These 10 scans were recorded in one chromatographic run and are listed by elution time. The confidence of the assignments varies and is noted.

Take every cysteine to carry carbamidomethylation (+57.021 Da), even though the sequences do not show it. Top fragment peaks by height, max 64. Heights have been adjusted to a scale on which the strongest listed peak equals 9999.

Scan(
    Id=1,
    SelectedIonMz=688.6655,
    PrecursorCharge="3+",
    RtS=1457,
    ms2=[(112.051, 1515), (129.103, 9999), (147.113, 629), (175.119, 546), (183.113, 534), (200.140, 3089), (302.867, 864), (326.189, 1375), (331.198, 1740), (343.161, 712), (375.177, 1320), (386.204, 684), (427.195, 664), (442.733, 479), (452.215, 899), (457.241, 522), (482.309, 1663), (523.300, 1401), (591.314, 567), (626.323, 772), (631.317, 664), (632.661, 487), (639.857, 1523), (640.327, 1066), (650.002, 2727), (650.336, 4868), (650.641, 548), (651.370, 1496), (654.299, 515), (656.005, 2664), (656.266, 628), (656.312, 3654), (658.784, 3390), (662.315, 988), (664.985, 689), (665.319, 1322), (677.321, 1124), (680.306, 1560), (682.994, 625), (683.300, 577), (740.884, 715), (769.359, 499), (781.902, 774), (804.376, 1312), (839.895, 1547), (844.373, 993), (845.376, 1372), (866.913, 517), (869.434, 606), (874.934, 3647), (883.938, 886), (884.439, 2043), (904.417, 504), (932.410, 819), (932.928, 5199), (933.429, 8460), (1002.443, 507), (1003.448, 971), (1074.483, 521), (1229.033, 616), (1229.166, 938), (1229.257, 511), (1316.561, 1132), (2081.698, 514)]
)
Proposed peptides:
1. AKGEAAAERPGEAAVASS(+79.97)PSK - likely
2. AKGEAAAERPGEAAVAS(+79.97)SPSK - unlikely
The fragments leave the site open.
Species: Homo sapiens
Measured neutral mass: 2062.975 Da
Identified fragments for the first candidate:
  129.103 y1-H2O
  147.113 y1
  183.113 b2-NH3
  200.140 b2
  331.198 y3
  343.161 internal EAAA
  386.204 b4
  442.733 b9^2
  457.241 b5
  656.005 p-H3PO4^3
  656.266 y6
  664.985 y20^3
  665.319 y20^3 M+1
  682.994 p-NH3^3
  804.376 y16^2
  839.895 y17^2
  883.938 y19-H3PO4^2
  904.417 y18^2
  932.928 y19^2
  933.429 y19^2 M+1

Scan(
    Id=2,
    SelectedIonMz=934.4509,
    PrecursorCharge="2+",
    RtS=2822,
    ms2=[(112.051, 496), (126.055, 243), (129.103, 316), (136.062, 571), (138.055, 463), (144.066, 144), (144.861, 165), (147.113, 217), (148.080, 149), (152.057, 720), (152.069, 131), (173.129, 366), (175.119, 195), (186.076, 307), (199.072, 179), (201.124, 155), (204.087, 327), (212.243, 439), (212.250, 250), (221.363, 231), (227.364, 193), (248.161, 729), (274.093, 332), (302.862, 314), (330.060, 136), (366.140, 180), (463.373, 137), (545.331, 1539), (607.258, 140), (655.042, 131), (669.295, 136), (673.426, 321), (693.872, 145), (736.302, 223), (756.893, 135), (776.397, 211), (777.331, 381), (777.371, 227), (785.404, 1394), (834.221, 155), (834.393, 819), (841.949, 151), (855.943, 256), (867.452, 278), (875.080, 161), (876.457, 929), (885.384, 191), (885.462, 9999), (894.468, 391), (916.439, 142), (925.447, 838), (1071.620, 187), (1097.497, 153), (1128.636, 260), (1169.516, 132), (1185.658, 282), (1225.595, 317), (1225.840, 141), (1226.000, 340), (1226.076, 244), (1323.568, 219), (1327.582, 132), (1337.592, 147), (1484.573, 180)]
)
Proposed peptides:
1. SIGGS(+79.97)GGSGGGGGGGLKPSITK - probable
2. SIGGSGGS(+79.97)GGGGGGGLKPSITK - unlikely
The fragments leave the site open.
Formula: C73H127N24O31P
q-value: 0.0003
Species: Homo sapiens
Measured neutral mass: 1866.887 Da
Identified fragments for the first candidate:
  129.103 y1-H2O
  147.113 y1
  173.129 a2
  201.124 b2
  248.161 y2
  545.331 y5
  673.426 y6
  693.872 y17^2
  756.893 y19-H3PO4^2
  777.371 y18^2
  785.404 y20-H3PO4^2
  834.393 y20^2
  841.949 y21-H3PO4^2
  885.462 p-H3PO4^2
  925.447 p-H2O^2
  1071.620 y12
  1097.497 b16-H3PO4
  1128.636 y13
  1185.658 y14
  1225.595 b17-H3PO4
  1323.568 b17

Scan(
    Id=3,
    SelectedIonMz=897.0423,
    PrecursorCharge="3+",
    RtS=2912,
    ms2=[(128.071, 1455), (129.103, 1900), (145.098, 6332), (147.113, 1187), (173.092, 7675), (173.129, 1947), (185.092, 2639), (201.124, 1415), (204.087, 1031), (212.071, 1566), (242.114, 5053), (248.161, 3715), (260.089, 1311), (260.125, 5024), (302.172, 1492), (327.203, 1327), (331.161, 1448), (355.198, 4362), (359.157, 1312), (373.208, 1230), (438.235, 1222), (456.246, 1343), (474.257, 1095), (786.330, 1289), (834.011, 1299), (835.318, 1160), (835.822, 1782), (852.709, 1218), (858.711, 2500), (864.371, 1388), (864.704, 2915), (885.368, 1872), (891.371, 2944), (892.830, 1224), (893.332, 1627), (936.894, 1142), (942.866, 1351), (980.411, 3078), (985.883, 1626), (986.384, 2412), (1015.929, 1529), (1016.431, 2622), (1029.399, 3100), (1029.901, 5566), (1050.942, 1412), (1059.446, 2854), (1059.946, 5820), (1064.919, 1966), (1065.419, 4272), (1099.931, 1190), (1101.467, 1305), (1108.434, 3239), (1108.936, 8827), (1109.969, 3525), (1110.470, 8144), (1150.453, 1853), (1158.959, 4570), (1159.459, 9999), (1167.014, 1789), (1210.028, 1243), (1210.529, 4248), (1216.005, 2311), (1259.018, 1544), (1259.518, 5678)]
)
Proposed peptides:
1. TASLTSASSVDGSRPQACTHSES(+79.97)SEG - unlikely
2. TASLTSASSVDGSRPQACTHS(+79.97)ESSEG - unlikely
3. TASLTSASSVDGSRPQACT(+79.97)HSESSEG - unlikely
4. TASLTSASSVDGS(+79.97)RPQACTHSESSEG - unlikely
The fragments leave the site open.
Measured neutral mass: 2688.105 Da
Identified fragments for the first candidate:
  145.098 a2
  173.092 b2
  173.129 internal SL-CO
  201.124 internal SL
  242.114 b3-H2O
  260.089 internal DGS
  260.125 b3
  302.172 internal SLT
  355.198 b4-H2O
  359.157 internal SVDG
  373.208 b4
  456.246 b5-H2O
  474.257 b5
  786.330 y15-H3PO4^2
  835.318 y15^2
  835.822 y15^2 M+1
  891.371 p-NH3^3
  892.830 y16^2
  893.332 y16^2 M+1
  936.894 y18-H3PO4^2
  980.411 y19-H3PO4^2
  985.883 y18^2
  986.384 y18^2 M+1
  1015.929 y20-H3PO4^2
  1016.431 y20-H3PO4^2 M+1
  1029.399 y19^2
  1029.901 y19^2 M+1
  1059.446 y21-H3PO4^2
  1059.946 y21-H3PO4^2 M+1
  1064.919 y20^2
  1065.419 y20^2 M+1
  1099.931 y21-NH3^2
  1108.434 y21^2
  1109.969 y22-H3PO4^2
  1110.470 y22-H3PO4^2 M+1
  1150.453 y22-NH3^2
  1158.959 y22^2
  1159.459 y22^2 M+1
  1210.028 y24-H3PO4^2
  1259.018 y24^2

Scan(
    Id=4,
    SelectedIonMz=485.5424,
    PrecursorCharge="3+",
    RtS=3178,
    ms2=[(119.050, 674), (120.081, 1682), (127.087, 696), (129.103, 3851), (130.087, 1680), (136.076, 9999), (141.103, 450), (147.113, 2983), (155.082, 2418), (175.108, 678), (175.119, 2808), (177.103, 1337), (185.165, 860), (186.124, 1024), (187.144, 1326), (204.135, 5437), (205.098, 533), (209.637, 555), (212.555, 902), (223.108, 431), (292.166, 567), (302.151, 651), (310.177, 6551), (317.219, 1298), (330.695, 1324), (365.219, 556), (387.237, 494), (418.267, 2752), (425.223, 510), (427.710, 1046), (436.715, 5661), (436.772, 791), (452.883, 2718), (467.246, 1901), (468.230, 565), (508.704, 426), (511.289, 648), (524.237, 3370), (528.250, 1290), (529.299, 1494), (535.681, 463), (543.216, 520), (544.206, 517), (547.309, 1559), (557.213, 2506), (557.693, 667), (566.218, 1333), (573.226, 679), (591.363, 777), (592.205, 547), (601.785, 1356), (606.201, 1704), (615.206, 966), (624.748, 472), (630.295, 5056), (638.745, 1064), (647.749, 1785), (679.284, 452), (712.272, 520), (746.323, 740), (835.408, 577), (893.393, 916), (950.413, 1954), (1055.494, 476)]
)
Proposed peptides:
1. PGFGYGGRAS(+79.97)DYK - confident
Formula: C62H88N17O22P
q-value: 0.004
Species: Homo sapiens
Measured neutral mass: 1453.605 Da
Identified fragments:
  120.081 Imm-F
  127.087 a2
  129.103 y1-H2O
  130.087 y1-NH3
  136.076 Imm-Y
  147.113 y1
  155.082 b2
  177.103 internal GF-CO
  205.098 internal GF
  292.166 y2-H2O
  302.151 b3
  310.177 y2
  452.883 p-H3PO4^3
  524.237 b11-H3PO4^2
  528.250 y10-H3PO4^2
  573.226 b11^2
  592.205 y4
  601.785 y11-H3PO4^2
  630.295 y12-H3PO4^2
  679.284 y12^2
  835.408 y8-H3PO4
  1055.494 y10-H3PO4

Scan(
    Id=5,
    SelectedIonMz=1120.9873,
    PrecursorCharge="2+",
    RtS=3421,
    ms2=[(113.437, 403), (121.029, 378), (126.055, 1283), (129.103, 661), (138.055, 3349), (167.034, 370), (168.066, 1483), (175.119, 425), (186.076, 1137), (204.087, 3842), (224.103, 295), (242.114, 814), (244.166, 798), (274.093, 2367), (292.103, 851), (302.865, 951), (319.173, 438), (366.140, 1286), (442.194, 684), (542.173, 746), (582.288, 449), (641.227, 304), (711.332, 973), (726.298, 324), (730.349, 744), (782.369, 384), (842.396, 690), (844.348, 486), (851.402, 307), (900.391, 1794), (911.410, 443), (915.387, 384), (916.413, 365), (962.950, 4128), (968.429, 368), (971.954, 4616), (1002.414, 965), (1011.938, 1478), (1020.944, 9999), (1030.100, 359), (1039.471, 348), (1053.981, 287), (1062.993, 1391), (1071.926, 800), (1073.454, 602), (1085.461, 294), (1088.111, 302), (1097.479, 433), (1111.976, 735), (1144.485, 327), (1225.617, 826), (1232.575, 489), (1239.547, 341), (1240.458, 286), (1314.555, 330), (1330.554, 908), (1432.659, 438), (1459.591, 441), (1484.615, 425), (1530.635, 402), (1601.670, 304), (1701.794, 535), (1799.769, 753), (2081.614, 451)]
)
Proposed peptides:
1. AEPGSPTAAEGEAASAASSTSS(+79.97)PK - possible
2. AEPGSPTAAEGEAASAASSTS(+79.97)SPK - unlikely
3. AEPGSPTAAEGEAASAASS(+79.97)TSSPK - unlikely
4. AEPGSPTAAEGEAASAASST(+79.97)SSPK - unlikely
The fragments leave the site open.
Species: Homo sapiens
Measured neutral mass: 2239.960 Da
Identified fragments for the first candidate:
  129.103 y1-H2O
  224.103 internal PGS-H2O
  242.114 internal PGS
  244.166 y2
  442.194 b5
  711.332 b8
  782.369 b9
  844.348 y8
  851.402 y19-H3PO4^2
  900.391 y19^2
  911.410 b10
  915.387 y9
  968.429 b11
  971.954 y22-H3PO4^2
  1002.414 y10
  1011.938 y22-H2O^2
  1020.944 y22^2
  1073.454 y11
  1085.461 y23^2
  1097.479 b12
  1111.976 p-H2O^2
  1144.485 y12
  1232.575 y14-H3PO4
  1239.547 b14
  1330.554 y14
  1432.659 y16-H3PO4
  1459.591 y15
  1530.635 y16
  1601.670 y17
  1701.794 y19-H3PO4
  1799.769 y19

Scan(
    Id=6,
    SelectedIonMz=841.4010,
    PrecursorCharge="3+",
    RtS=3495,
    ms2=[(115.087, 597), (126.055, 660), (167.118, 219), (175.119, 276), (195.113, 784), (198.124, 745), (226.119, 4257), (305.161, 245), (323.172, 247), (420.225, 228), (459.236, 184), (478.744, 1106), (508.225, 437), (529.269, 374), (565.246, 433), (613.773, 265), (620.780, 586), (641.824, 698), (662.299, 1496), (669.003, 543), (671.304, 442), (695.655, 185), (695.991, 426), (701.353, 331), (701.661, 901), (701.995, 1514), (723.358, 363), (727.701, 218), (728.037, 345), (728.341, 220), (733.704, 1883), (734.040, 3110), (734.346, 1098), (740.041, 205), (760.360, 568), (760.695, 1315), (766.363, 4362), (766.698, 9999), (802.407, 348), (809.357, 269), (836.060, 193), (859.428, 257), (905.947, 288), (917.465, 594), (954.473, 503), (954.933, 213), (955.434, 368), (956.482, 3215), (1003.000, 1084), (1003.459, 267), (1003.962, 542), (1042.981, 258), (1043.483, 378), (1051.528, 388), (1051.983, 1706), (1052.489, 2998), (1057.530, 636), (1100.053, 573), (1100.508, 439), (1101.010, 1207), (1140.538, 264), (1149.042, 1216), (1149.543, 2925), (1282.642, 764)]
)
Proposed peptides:
1. PQPPPPPPGAHS(+79.97)PGATPGPGTATAER - probable
Formula: C107H165N32O37P
Measured neutral mass: 2521.181 Da
Identified fragments:
  175.119 y1
  198.124 a2
  226.119 b2
  305.161 b3-H2O
  323.172 b3
  420.225 b4
  478.744 y10^2
  529.269 y11^2
  620.780 b12^2
  641.824 y14^2
  766.363 y24^3
  766.698 y24^3 M+1
  802.407 y8
  859.428 y9
  905.947 y20-H3PO4^2
  954.473 y21-H3PO4^2
  954.933 y20^2
  955.434 y20^2 M+1
  956.482 y10
  1003.000 y22-H3PO4^2
  1003.459 y21^2
  1003.962 y21^2 M+1
  1042.981 y22-H2O^2
  1043.483 y22-NH3^2
  1051.528 y23-H3PO4^2
  1051.983 y22^2
  1052.489 y22^2 M+1
  1057.530 y11
  1100.053 y24-H3PO4^2
  1100.508 y23^2
  1101.010 b24-H2O^2
  1140.538 y24-NH3^2
  1149.042 y24^2
  1149.543 y24^2 M+1
  1282.642 y14

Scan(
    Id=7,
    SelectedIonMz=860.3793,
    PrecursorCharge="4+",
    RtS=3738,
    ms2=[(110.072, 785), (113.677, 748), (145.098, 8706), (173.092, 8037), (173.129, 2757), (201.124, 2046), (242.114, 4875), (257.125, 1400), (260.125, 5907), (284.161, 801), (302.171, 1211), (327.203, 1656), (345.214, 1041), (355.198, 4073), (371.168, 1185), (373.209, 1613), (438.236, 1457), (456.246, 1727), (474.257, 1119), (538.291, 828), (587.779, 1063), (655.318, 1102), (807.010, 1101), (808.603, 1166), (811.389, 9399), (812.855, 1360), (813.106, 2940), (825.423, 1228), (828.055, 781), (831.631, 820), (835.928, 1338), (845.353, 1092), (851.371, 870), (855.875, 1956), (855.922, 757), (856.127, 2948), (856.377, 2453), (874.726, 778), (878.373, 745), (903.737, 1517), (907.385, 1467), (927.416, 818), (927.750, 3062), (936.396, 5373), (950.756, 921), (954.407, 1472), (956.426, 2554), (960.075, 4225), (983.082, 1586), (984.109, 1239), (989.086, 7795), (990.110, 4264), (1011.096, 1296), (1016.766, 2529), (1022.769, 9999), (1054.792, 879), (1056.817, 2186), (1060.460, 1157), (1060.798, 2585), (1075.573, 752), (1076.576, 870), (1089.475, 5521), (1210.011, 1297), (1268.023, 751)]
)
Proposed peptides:
1. TASLTSASSVDGS(+79.97)RPQACTHSESSEGLGQVNHT - unlikely
2. TASLTSAS(+79.97)SVDGSRPQACTHSESSEGLGQVNHT - unlikely
3. TASLTSASS(+79.97)VDGSRPQACTHSESSEGLGQVNHT - unlikely
4. TASLTSASSVDGSRPQACTHS(+79.97)ESSEGLGQVNHT - unlikely
The fragments leave the site open.
Measured neutral mass: 3437.488 Da
Identified fragments for the first candidate:
  110.072 Imm-H
  145.098 a2
  173.092 b2
  173.129 internal SL-CO
  201.124 internal SL
  242.114 b3-H2O
  257.125 y2
  260.125 b3
  284.161 internal SLT-H2O
  302.171 internal SLT
  345.214 a4
  355.198 b4-H2O
  371.168 y3
  373.209 b4
  456.246 b5-H2O
  474.257 b5
  655.318 y6
  807.010 y22^3
  825.423 y8
  845.353 y23^3
  855.875 p-H2O^4
  856.127 p-NH3^4
  856.377 p-NH3^4 M+1
  878.373 y24^3
  907.385 y17^2
  936.396 y26^3
  960.075 y27^3
  989.086 y28^3
  1022.769 y29^3
  1060.460 y30^3
  1060.798 y30^3 M+1
  1089.475 y31^3
  1210.011 y22^2

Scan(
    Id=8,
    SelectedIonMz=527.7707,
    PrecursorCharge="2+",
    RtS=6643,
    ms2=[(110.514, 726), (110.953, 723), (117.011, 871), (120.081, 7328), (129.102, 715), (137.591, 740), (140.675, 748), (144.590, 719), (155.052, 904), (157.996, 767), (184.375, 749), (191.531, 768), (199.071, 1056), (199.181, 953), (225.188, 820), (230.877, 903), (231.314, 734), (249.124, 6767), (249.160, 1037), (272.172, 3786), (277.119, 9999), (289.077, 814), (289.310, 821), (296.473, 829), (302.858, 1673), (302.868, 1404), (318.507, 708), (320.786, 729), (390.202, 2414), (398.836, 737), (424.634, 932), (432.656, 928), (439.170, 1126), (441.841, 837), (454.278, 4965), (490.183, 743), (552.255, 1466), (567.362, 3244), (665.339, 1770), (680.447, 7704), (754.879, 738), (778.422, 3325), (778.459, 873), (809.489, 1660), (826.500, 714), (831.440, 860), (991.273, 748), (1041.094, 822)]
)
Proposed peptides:
1. FELILS(+79.97)PR - confident
Formula: C46H76N11O15P
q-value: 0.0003
Species: Homo sapiens
Measured neutral mass: 1053.527 Da
Identified fragments:
  120.081 Imm-F
  249.124 a2
  272.172 y2
  277.119 b2
  390.202 b3
  439.170 y3
  454.278 y4-H3PO4
  552.255 y4
  567.362 y5-H3PO4
  665.339 y5
  680.447 y6-H3PO4
  778.422 y6
  809.489 y7-H3PO4

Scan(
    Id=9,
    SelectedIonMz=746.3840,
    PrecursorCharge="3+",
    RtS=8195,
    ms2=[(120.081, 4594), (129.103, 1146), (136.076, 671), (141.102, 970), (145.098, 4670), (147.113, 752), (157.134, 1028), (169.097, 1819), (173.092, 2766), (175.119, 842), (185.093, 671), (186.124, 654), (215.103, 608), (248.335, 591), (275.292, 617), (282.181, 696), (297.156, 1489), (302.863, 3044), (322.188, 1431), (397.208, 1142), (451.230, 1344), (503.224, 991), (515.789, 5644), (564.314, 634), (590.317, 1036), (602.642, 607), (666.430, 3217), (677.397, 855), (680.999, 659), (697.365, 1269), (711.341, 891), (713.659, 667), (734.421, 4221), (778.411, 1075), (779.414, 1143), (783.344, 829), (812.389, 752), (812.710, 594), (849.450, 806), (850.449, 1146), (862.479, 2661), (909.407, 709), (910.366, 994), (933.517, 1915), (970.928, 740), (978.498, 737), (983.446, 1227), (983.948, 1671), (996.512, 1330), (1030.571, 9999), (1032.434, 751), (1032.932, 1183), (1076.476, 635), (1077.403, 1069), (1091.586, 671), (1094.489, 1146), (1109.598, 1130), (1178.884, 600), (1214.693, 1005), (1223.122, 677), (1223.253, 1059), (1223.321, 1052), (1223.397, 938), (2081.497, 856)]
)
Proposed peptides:
1. GLGS(+79.97)TQGQTIALPAQGLIEFR - likely
2. GLGST(+79.97)QGQTIALPAQGLIEFR - unlikely
The fragments leave the site open.
Species: Homo sapiens
Measured neutral mass: 2236.130 Da
Identified fragments for the first candidate:
  120.081 Imm-F
  141.102 internal PA-CO
  169.097 internal PA
  175.119 y1
  282.181 internal ALP
  297.156 b4-H3PO4
  322.188 y2
  451.230 y3
  515.789 y9^2
  564.314 y4
  677.397 y5
  711.341 b8-H3PO4
  734.421 y6
  812.389 b9-H3PO4
  862.479 y7
  910.366 b9
  933.517 y8
  996.512 b11-H3PO4
  1030.571 y9
  1076.476 b11-H2O
  1094.489 b11
  1109.598 b12-H3PO4
  1214.693 y11

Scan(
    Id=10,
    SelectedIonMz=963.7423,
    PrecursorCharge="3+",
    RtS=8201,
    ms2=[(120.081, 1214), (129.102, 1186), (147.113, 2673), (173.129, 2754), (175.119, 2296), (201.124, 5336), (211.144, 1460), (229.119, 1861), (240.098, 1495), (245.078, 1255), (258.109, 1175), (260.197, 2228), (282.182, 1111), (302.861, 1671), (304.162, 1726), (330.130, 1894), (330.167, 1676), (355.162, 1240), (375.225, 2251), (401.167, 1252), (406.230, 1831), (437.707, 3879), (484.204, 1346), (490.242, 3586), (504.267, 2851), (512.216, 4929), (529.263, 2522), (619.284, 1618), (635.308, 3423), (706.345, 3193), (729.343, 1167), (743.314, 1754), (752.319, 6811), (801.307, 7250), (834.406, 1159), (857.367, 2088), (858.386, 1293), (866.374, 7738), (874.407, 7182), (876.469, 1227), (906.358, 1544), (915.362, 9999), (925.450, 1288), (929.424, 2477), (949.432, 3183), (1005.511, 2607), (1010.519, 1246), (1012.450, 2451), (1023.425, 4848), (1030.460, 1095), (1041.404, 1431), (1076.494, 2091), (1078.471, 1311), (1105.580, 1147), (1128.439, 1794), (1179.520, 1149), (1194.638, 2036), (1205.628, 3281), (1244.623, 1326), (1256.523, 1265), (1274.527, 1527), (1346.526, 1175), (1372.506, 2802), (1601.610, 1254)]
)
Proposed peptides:
1. AN(+0.98)NRAAEEAFVNDIDESS(+79.97)PGTEWER via the M+1 peak - possible
2. ANN(+0.98)RAAEEAFVNDIDESS(+79.97)PGTEWER via the M+1 peak - unlikely
Measured neutral mass: 2888.205 Da (M+1 peak)
Identified fragments for the first candidate:
  120.081 Imm-F
  175.119 y1
  304.162 y2
  330.130 internal AEE
  401.167 internal AAEE
  437.707 y7^2
  490.242 y3
  619.284 y4
  858.386 y15-H3PO4^2
  874.407 y7
  1030.460 y9-H3PO4
  1041.404 y8
  1128.439 y9
  1274.527 y11-H3PO4
  1372.506 y11

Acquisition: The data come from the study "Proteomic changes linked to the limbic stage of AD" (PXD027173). Origin (species): Homo sapiens. Sample details: material: brain tissue, entorhinal cortex; clinical group: Alzheimer's disease (Braak stage III-IV); extract: Fe(III)-IMAC phosphopeptide enrichment. The protein sample was treated with trypsin for digestion. MS/MS on Q Exactive HF, fragmentation by HCD.